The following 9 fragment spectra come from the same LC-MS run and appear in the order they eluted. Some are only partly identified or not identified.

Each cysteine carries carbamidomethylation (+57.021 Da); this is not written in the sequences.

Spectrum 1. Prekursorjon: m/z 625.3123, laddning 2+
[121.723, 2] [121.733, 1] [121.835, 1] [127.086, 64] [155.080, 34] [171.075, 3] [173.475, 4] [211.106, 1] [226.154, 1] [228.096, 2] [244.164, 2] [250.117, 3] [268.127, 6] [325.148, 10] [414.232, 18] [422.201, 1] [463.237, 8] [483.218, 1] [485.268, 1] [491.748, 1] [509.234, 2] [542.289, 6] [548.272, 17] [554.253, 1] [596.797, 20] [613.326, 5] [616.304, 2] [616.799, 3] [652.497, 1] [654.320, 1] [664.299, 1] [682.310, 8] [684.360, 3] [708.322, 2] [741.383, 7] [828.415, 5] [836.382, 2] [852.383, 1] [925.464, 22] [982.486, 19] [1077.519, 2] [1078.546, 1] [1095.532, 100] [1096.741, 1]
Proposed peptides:
1. GPP(+15.99)GPSGAAGAP(+15.99)GPK [75%]
Explained peaks:
- 127.09: a2
- 155.08: b2
- 171.08: internal P(+15.99)G
- 211.11: internal PP(+15.99)
- 226.15: y2-H2O
- 244.16: y2
- 250.12: b3-H2O
- 268.13: b3
- 325.15: b4
- 414.23: y4
- 422.20: b5
- 463.24: y11++
- 483.22: internal P(+15.99)GPSGA
- 485.27: y5
- 491.75: y12++
- 509.23: b6
- 542.29: y6
- 548.27: y13++
- 596.80: y14++
- 613.33: y7
- 616.30: prec-H2O++
- 616.80: prec-NH3++
- 684.36: y8
- 708.32: b9
- 741.38: y9
- 828.42: y10
- 836.38: b11
- 925.46: y11
- 982.49: y12
- 1077.52: y13-H2O
- 1095.53: y13

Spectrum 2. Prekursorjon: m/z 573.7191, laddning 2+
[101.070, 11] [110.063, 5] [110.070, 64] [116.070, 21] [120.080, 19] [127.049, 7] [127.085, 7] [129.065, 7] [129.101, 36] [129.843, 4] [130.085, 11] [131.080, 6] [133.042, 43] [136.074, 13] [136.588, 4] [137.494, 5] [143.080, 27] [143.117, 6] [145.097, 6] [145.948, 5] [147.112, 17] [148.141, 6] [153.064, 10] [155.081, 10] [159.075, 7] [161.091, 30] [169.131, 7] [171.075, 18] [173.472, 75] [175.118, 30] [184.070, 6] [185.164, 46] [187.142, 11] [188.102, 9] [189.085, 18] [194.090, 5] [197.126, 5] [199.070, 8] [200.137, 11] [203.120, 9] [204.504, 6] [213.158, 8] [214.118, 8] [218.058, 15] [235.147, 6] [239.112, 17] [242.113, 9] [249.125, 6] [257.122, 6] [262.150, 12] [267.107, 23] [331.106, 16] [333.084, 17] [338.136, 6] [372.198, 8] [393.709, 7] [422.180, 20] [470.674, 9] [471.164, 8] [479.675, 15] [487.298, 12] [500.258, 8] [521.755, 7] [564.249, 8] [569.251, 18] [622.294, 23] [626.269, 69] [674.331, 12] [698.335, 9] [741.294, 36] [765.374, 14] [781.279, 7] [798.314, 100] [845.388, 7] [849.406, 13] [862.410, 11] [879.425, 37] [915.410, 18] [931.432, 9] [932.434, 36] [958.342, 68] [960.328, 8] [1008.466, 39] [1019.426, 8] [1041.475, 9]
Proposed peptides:
1. STCGDGFCSR [99%]
Explained peaks:
- 120.08: imm F
- 133.04: imm C(cam)
- 161.09: a2
- 171.08: b2-H2O
- 175.12: y1
- 189.09: b2
- 262.15: y2
- 331.11: b3-H2O
- 333.08: internal CGD
- 422.18: y3
- 470.67: y8-H2O++
- 471.16: y8-NH3++
- 479.68: y8++
- 569.25: y4
- 626.27: y5
- 741.29: y6
- 798.31: y7
- 958.34: y8

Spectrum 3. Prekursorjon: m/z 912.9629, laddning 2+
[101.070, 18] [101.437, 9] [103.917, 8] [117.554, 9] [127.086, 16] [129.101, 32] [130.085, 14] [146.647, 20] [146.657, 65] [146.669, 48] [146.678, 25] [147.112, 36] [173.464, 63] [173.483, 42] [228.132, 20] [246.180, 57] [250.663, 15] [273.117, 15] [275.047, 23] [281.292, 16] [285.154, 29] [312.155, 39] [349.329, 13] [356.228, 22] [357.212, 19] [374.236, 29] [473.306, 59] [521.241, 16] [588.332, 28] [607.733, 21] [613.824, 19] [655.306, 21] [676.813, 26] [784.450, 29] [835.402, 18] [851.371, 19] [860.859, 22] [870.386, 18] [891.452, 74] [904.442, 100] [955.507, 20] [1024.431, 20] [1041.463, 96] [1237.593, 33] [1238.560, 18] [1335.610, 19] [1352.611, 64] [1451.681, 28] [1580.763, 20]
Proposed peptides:
1. (+43.01)-IQAQDRDGNPVDVQVK [85%]
Explained peaks:
- 101.07: imm Q
- 129.10: a1
- 130.09: y1-NH3
- 147.11: y1
- 228.13: internal VQ
- 246.18: y2
- 285.15: b2
- 312.16: internal PVD
- 356.23: y3-H2O
- 357.21: y3-NH3
- 374.24: y3
- 473.31: y4
- 521.24: b9++
- 588.33: y5
- 613.82: y11++
- 676.81: b12++
- 784.45: y7
- 904.44: prec-NH3++
- 955.51: y9
- 1024.43: b9-NH3
- 1041.46: b9
- 1237.59: b11
- 1352.61: b12
- 1451.68: b13

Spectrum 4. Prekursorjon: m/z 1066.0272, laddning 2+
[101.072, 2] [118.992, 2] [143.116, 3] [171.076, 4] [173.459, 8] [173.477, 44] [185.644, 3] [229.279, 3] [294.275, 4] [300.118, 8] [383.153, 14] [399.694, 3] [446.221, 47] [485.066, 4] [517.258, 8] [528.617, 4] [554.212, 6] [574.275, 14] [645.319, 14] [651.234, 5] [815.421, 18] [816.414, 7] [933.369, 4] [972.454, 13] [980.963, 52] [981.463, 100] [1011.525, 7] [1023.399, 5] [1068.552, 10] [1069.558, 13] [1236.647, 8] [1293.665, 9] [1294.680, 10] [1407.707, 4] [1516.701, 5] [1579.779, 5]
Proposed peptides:
1. GLP(+15.99)GPDGNNGPAGPVGLAGAP(+15.99)GEK [35%]
Explained peaks:
- 143.12: a2
- 171.08: internal P(+15.99)G
- 300.12: internal P(+15.99)GE
- 383.15: internal P(+15.99)GPD
- 446.22: y4
- 517.26: y5
- 554.21: internal P(+15.99)GPDGN
- 574.28: y6
- 645.32: y7
- 815.42: y9
- 972.45: y22-NH3++
- 980.96: y22++
- 981.46: y22++ iso1
- 1011.53: y11
- 1068.55: y12
- 1069.56: y12 iso1
- 1236.65: y14
- 1293.67: y15
- 1407.71: y16

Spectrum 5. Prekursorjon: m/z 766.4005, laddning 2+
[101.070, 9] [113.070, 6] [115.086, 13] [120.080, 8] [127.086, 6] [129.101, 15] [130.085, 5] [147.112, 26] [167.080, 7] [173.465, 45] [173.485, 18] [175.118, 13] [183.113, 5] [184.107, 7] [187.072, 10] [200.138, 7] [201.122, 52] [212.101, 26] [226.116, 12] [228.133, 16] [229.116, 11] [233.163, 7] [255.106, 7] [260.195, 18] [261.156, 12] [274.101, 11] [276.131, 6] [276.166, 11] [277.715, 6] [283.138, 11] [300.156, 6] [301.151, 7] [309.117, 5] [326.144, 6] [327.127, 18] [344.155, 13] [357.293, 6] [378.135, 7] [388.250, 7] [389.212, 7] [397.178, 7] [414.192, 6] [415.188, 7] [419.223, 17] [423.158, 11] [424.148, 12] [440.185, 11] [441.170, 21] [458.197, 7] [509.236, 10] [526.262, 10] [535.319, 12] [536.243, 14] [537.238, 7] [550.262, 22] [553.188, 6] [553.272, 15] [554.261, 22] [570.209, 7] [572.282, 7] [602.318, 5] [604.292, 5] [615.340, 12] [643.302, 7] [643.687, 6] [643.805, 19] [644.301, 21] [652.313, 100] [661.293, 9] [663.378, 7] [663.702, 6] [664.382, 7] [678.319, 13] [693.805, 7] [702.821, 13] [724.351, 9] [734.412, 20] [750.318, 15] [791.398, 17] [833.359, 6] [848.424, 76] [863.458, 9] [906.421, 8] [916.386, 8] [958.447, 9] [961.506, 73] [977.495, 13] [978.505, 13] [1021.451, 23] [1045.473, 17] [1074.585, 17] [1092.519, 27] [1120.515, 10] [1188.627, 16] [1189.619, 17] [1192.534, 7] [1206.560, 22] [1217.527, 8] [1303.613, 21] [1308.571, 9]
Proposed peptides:
1. EGRN(+0.98)IIGLQMGTNK [90%]
Explained peaks:
- 101.07: imm Q
- 129.10: y1-H2O
- 130.09: y1-NH3
- 147.11: y1
- 187.07: b2
- 261.16: y2
- 326.14: b3-NH3
- 419.22: y4
- 440.19: b4-H2O
- 441.17: b4-NH3
- 458.20: b4
- 550.26: y5
- 553.27: b5-H2O
- 661.29: y6-NH3
- 678.32: y6
- 724.35: b7-NH3
- 791.40: y7
- 848.42: y8
- 961.51: y9
- 1074.59: y10
- 1189.62: y11

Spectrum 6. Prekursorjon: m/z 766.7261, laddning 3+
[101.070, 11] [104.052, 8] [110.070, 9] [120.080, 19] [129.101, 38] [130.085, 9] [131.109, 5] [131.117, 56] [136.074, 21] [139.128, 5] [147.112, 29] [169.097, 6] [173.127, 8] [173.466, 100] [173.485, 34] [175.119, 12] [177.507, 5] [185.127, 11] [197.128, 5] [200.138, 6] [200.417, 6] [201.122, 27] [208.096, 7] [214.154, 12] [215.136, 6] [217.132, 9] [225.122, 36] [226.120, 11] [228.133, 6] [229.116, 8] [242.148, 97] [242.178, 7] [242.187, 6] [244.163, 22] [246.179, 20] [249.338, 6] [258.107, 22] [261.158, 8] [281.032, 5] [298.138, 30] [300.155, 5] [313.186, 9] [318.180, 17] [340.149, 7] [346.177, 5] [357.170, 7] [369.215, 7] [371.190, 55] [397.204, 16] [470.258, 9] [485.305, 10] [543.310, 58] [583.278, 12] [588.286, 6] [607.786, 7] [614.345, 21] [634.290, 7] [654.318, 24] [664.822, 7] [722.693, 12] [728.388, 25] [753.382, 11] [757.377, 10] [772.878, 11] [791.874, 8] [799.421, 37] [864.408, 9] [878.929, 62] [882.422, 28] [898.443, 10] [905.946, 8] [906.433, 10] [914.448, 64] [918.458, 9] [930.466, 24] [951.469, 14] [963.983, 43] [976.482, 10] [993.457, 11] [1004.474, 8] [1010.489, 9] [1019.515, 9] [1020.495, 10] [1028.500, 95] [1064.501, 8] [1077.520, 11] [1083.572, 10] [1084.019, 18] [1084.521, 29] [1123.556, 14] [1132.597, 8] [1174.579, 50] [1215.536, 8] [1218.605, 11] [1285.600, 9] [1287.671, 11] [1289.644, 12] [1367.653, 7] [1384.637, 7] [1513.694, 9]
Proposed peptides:
1. LQEVAPDRVDPFMANAPAEVK selected as M+1 [99%]
Explained peaks:
- 101.07: imm Q
- 104.05: imm M
- 120.08: imm F
- 129.10: y1-H2O
- 130.09: y1-NH3
- 147.11: y1
- 169.10: internal AP
- 201.12: internal EV-CO
- 214.15: a2
- 225.12: b2-NH3
- 229.12: internal EV
- 242.15: b2
- 246.18: y2
- 258.11: internal QE
- 298.14: internal PAE
- 300.16: internal EVA
- 371.19: b3
- 397.20: internal EVAP
- 470.26: b4
- 543.31: y5
- 583.28: internal PDRVD
- 614.35: y6
- 728.39: y7
- 753.38: b7
- 799.42: y8
- 878.93: y16++
- 905.95: y17-NH3++
- 914.45: y17++
- 930.47: y9
- 963.98: y18++
- 1028.50: y19++
- 1077.52: y10
- 1084.02: y20-NH3++
- 1084.52: y20-NH3++ iso1
- 1123.56: b10
- 1174.58: y11

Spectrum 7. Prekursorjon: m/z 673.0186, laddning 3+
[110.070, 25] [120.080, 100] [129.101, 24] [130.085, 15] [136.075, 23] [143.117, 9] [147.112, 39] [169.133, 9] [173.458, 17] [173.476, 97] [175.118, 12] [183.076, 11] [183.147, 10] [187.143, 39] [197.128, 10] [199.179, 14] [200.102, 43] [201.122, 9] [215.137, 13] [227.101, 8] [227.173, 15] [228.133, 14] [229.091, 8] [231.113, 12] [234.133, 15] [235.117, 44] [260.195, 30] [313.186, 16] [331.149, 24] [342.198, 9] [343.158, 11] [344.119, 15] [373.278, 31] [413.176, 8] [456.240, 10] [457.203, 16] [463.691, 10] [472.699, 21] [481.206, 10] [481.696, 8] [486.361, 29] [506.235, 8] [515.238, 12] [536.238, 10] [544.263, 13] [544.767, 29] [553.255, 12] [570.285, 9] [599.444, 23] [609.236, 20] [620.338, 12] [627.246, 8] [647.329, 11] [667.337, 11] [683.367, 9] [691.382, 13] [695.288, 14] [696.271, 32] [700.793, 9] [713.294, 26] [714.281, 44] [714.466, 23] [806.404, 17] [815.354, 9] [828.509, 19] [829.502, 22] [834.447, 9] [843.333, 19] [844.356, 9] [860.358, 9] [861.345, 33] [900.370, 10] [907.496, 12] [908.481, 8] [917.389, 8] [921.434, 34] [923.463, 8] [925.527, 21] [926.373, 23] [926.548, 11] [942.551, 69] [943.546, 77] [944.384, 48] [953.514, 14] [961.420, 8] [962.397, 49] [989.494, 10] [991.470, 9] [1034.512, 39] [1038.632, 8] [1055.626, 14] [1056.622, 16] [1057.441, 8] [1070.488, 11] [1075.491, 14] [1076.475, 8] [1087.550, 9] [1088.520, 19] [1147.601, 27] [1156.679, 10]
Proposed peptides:
1. HPNYN(+0.98)SFTINNDILLIK [80%]
2. HPN(+0.98)YNSFTINNDILLIK [15%]
Explained peaks for the first candidate:
- 110.07: imm H
- 120.08: imm F
- 129.10: y1-H2O
- 130.09: y1-NH3
- 136.08: imm Y
- 147.11: y1
- 187.14: y3++
- 197.13: internal TI-H2O
- 199.18: internal IL-CO
- 215.14: internal TI
- 227.17: internal IL
- 228.13: internal IN
- 229.09: internal NN
- 235.12: b2
- 260.20: y2
- 331.15: b3-H2O
- 342.20: internal DIL
- 343.16: internal NDI
- 344.12: internal NND
- 373.28: y3
- 456.24: internal NDIL
- 457.20: internal INND
- 472.70: b8-H2O++
- 481.70: b8++
- 486.36: y4
- 599.44: y5
- 609.24: b5-H2O
- 627.25: b5
- 667.34: prec-NH3+++
- 696.27: b6-H2O
- 700.79: b12-H2O++
- 714.28: b6
- 714.47: y6
- 828.51: y7
- 843.33: b7-H2O
- 861.35: b7
- 925.53: y8-NH3
- 942.55: y8
- 943.55: y8 iso1
- 944.38: b8-H2O
- 962.40: b8
- 1055.63: y9
- 1056.62: y9 iso1
- 1075.49: b9
- 1156.68: y10

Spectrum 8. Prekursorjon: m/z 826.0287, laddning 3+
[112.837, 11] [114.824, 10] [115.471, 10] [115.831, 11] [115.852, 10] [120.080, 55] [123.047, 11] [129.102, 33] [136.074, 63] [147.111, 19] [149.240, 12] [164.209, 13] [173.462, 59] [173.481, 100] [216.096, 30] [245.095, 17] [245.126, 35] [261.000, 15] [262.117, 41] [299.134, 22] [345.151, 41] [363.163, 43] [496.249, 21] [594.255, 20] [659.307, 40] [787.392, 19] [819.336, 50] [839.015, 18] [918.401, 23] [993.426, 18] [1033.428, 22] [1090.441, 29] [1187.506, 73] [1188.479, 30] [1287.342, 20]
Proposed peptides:
1. FNTMPFLYCNPGDVCYYASR selected as M+1 [90%]
Explained peaks:
- 120.08: imm F
- 136.07: imm Y
- 216.10: internal NT
- 245.10: b2-NH3
- 245.13: y2-NH3
- 262.12: b2
- 345.15: b3-H2O
- 363.16: b3
- 496.25: y4
- 594.26: y10++
- 659.31: y5
- 819.34: y6
- 918.40: y7
- 1033.43: y8
- 1090.44: y9
- 1187.51: y10

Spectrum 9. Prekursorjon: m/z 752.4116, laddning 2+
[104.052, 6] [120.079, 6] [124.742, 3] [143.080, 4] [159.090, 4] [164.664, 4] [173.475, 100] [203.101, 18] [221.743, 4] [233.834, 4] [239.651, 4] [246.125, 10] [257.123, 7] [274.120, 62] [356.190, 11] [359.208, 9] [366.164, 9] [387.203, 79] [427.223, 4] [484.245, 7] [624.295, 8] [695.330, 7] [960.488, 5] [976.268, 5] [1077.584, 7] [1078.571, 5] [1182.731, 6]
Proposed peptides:
1. (+43.01)-VNVAGLVLAGSADFK [90%]
Explained peaks:
- 120.08: imm F
- 143.08: b1
- 257.12: b2
- 356.19: b3
- 427.22: b4
- 484.25: b5
- 624.30: y6
- 695.33: y7
- 1077.58: y11
- 1078.57: b12-NH3

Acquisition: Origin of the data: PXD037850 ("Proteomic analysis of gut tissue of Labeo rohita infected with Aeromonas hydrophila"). The sample was prepared from Labeo rohita. Proteomic comparison of intestine tissue of Labeo rohita (rohu) infected with Aeromonas hydrophila versus PBS-injected controls, sampled 48 hours after challenge. Label-free discovery proteomics on four pooled samples per group, with targeted SRM validation. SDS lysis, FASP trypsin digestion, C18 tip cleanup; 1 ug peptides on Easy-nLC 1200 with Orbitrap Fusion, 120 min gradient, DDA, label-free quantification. Recorded for this sample: material: intestine tissue; treatment: vehicle (PBS injection); time: 48 hours post infection. The protease here was trypsin. Instrument and fragmentation method: Orbitrap Fusion, HCD.